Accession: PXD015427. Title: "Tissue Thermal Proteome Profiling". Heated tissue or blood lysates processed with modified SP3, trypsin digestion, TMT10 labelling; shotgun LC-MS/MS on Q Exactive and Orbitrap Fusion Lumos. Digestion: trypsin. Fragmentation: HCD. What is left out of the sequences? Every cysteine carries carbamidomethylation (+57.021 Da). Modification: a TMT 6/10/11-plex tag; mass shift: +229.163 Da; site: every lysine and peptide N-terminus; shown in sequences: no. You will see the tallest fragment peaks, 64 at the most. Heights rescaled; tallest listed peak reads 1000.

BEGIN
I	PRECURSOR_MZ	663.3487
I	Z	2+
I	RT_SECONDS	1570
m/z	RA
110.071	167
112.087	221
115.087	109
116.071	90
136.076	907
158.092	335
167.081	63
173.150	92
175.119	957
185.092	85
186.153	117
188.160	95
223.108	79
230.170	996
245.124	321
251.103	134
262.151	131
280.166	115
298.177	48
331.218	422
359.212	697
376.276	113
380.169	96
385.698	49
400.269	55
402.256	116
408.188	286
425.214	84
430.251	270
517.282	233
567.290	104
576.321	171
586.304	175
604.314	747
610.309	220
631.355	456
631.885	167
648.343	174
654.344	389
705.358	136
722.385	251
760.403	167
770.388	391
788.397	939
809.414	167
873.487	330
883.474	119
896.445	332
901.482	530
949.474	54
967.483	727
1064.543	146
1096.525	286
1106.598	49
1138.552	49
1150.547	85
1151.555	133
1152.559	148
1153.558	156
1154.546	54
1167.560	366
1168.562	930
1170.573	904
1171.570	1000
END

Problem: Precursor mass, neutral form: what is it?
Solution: Computed: 1324.683 Da. Method: (m/z − 1.00728) × 2.

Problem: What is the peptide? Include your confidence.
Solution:
1) EASSPSIYSR, probability 99%

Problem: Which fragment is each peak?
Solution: cleaved tag = 230.170, y1 = 175.119, b6 = 788.397, immonium Y = 136.076, b4 = 604.314, y9 = 967.483, b1 = 359.212, b7 = 901.482, a1 = 331.218, b6-H2O = 770.388, p-H2O++ = 654.344, y1-NH3 = 158.092, y8 = 896.445, a7 = 873.487, y2-NH3 = 245.124, y3-NH3 = 408.188, b2 = 430.251, y6 = 722.385, b3 = 517.282, immonium R-NH3 = 112.087, b4-H2O = 586.304, a4 = 576.321, a6 = 760.403, y7 = 809.414, b8 = 1064.543, y6-NH3 = 705.358, int(YS) = 251.103, y2 = 262.151, b7-H2O = 883.474, a2 = 402.256, int(PSI-H2O) = 280.166, int(SP) = 185.092, y3 = 425.214, int(YS-CO) = 223.108, int(SP-H2O) = 167.081, y9-H2O = 949.474, int(PSI) = 298.177

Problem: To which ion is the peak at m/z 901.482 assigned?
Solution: Assignment for m/z 901.482: b7, i.e. the first 7 residues (EASSPSI), charge 1+.

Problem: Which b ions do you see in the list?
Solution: b1, b2, b3, b4, b6, b7 and b8.